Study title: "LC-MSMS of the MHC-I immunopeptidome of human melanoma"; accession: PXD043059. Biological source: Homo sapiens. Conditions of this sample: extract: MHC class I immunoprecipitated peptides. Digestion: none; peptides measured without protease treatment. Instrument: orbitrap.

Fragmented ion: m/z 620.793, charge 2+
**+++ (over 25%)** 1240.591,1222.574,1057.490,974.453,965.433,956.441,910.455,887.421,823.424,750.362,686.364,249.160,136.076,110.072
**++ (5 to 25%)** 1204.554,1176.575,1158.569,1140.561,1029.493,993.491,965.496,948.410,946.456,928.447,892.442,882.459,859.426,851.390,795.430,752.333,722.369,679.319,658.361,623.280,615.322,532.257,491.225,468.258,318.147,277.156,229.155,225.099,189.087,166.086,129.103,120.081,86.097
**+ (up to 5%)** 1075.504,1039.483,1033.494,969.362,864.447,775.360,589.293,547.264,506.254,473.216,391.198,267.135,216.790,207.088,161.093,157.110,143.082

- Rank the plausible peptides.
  {"RM[+15.9949]IDFAHSTF": "almost certain, 99%"}

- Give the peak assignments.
  y1+ 166.086, y2+ 267.135, y4+ 491.225, b4+ 532.257, b5+ 679.319, b6+ 750.362, b7+ 887.421, b8+ 974.453, b9+ 1075.504, y4-H2O+ 473.216, b4-CH4SO+ 468.258, b5-CH4SO+ 615.322, b6-CH4SO+ 686.364, b7-CH4SO+ 823.424, b8-CH4SO+ 910.455, b8-H2O+ 956.441, b9-H2O+ 1057.490, a6+ 722.369, a7+ 859.426, a8+ 946.456, imm L/I 86.097, imm H 110.072, imm F 120.081

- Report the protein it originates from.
  Inositol hexakisphosphate kinase 1 (IP6K1, Q92551), residues 396 to 405.